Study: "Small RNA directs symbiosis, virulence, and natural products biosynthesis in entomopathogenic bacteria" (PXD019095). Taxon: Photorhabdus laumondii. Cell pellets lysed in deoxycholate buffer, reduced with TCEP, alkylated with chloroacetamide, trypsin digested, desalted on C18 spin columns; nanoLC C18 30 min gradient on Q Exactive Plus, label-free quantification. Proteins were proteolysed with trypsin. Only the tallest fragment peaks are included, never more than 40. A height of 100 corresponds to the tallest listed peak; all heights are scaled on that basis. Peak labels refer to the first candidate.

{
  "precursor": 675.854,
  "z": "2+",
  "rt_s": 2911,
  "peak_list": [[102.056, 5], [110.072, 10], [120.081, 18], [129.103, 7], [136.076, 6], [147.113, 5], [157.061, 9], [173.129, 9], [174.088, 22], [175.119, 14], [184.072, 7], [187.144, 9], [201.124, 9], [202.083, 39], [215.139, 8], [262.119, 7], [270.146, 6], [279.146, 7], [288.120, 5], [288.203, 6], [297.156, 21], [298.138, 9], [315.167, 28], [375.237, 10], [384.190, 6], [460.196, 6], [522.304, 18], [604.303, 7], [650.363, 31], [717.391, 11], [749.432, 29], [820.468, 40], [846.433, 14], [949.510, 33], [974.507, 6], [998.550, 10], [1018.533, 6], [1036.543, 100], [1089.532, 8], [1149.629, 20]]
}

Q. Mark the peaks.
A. 1036.543 [y9], 820.468 [y7], 202.083 [b2], 949.510 [y8], 650.363 [y5], 749.432 [y6], 315.167 [b3], 174.088 [a2], 297.156 [b3-H2O], 1149.629 [y10], 120.081 [imm F], 522.304 [y4], 175.119 [y1], 375.237 [y3], 201.124 [int SL], 298.138 [b3-NH3], 173.129 [int SL-CO], 184.072 [b2-H2O], 384.190 [b4-H2O], 288.203 [y2], 1018.533 [y9-H2O], 102.056 [imm E], 288.120 [int SEA]

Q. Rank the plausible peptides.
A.
- NSLSEAVQFSLR [99%]

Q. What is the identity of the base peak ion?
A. What appears at m/z 1036.543 is y9, namely the last 9 residues (SEAVQFSLR), charge 1+.

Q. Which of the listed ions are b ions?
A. b2 and b3.